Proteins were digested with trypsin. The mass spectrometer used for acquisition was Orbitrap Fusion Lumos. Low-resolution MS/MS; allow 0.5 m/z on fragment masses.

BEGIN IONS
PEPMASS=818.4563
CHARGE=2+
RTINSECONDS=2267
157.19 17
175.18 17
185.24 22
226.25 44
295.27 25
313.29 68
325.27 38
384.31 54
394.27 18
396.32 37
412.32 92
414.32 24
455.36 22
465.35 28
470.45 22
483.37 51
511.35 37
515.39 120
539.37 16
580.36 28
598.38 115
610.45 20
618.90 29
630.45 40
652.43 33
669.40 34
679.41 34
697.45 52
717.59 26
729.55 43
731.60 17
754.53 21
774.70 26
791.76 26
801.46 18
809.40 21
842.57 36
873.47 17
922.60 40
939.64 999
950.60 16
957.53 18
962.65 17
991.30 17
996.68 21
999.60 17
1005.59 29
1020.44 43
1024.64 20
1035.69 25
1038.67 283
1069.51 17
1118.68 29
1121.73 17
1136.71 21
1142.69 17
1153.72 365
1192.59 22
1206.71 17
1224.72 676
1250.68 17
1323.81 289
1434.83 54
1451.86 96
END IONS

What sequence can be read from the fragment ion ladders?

The precursor's neutral mass is 1634.898 Da, given m/z 818.4563 and charge 2+.

y-ion series, C-terminus onward, starting at 19.018 (water plus a proton):
y1 175.18: +156.16 = R
y(n) 515.39: +340.21 = an unread stretch
y(n) 630.45: +115.06 = D
y(n) 729.55: +99.10 = V
y(n) 842.57: +113.02 = L/I
y(n) 939.64: +97.07 = P
y(n) 1038.67: +99.03 = V
y(n) 1153.72: +115.05 = D
y(n) 1224.72: +71.00 = A
y(n) 1323.81: +99.09 = V
y(n) 1451.86: +128.05 = K/Q
Last y -> MH+ (whole peptide): 184.05 = maybe A + L/I, or P + S; order not shown

b fragments, read from the N-terminus, starting with one proton (1.007):
b2 185.24: +184.23 = maybe A + L/I, or P + S; order not shown
b3 313.29: +128.05 = K/Q
b4 412.32: +99.03 = V
b5 483.37: +71.05 = A
b6 598.38: +115.01 = D
b7 697.45: +99.07 = V
b(n) 1121.73: +424.28 = an unread stretch

Reading, N- to C-terminus: [184.23 Da](K/Q)VADVPLVD[340.21 Da]R (unresolved stretches are given as masses). L is written for L/I.

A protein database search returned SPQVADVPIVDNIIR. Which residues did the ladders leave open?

SP weighs 184.085, for the gap of 184.23.
NII weighs 340.211, for the gap of 340.21.
Whole peptide: calculated 1634.899 Da, measured 1634.898.

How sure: firm, 99%
Interpreted peaks: 175.18 = y1; 185.24 = b2; 295.27 = b3-H2O; 313.29 = b3; 394.27 = b4-H2O; 412.32 = b4; 455.36 = a5; 465.35 = b5-H2O; 470.45 = y8++; 483.37 = b5; 515.39 = y4; 580.36 = b6-H2O; 598.38 = b6; 630.45 = y5; 669.40 = a7; 679.41 = b7-H2O; 697.45 = b7; 729.55 = y6; 842.57 = y7; 922.60 = y8-NH3; 939.64 = y8; 1038.67 = y9; 1121.73 = b11; 1136.71 = y10-NH3; 1153.72 = y10; 1206.71 = y11-H2O; 1224.72 = y11; 1323.81 = y12; 1434.83 = y13-NH3; 1451.86 = y13